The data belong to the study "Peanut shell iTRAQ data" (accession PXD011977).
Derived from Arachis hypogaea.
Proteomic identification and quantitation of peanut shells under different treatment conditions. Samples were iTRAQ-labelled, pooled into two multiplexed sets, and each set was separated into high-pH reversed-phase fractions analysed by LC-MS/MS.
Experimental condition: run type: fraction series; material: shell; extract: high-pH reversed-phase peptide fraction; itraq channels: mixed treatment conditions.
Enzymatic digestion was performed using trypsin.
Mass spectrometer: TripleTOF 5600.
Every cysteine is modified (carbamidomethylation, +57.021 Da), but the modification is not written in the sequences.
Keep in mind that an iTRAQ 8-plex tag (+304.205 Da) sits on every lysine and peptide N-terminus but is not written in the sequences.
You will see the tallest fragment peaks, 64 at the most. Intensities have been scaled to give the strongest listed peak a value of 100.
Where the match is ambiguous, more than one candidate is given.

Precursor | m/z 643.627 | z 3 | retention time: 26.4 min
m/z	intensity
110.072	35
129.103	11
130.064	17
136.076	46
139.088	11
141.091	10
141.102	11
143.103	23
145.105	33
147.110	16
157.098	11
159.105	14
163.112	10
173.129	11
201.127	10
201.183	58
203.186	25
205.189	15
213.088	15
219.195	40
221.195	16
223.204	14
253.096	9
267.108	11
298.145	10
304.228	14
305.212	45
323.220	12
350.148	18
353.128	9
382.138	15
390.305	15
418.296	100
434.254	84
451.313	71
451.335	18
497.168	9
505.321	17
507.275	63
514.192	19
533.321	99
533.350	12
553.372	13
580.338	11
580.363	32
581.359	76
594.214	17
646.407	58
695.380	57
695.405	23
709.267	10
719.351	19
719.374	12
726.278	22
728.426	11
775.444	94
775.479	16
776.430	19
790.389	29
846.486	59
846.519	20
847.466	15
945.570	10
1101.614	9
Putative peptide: LYFQTMDPDHEDN [toss-up, 40%]
Observed mass: 1927.859 Da
Fragment matches:
- 514.192: y4
- 726.278: y6
- 418.296: b1
- 581.359: b2
- 728.426: b3
- 497.168: y4-NH3
- 390.305: a1
- 553.372: a2
- 110.072: imm(H)
- 136.076: imm(Y)
- 305.212: intact tag